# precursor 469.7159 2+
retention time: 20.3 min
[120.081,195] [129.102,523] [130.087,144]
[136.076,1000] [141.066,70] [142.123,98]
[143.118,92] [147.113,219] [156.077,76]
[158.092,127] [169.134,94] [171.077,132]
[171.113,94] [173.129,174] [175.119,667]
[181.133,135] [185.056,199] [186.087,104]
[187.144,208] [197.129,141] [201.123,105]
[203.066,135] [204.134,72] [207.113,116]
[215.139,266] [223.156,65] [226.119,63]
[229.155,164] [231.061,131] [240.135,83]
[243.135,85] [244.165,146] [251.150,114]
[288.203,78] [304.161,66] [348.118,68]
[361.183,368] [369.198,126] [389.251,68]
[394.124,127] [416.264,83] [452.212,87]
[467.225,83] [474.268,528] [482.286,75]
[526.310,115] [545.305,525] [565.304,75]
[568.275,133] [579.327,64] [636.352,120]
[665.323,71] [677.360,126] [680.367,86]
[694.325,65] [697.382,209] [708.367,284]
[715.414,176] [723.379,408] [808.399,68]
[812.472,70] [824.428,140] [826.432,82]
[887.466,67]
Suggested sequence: DDYALGER (prob. 0.99)
Elemental formula: C39H59N11O16 | Error: +3.3 ppm | Matched intensity: 37% | Backbone bonds with an ion: 6 of 7 | Order taken from the database: none
Assigned peaks: 136.08 = immonium Y; 158.09 = y1-17; 175.12 = y1; 203.07 = a2; 231.06 = b2; 304.16 = y2; 361.18 = y3; 394.12 = b3; 474.27 = y4; 545.31 = y5; 708.37 = y6

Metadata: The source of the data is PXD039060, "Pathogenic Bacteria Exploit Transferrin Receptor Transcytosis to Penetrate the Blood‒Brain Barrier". Sample source (organism): Homo sapiens. Experimental condition: strain: HBMEC (human brain microvascular endothelial cells). For digestion, trypsin was used. Mass spectrometer: Q Exactive HF. Fragmentation method: HCD.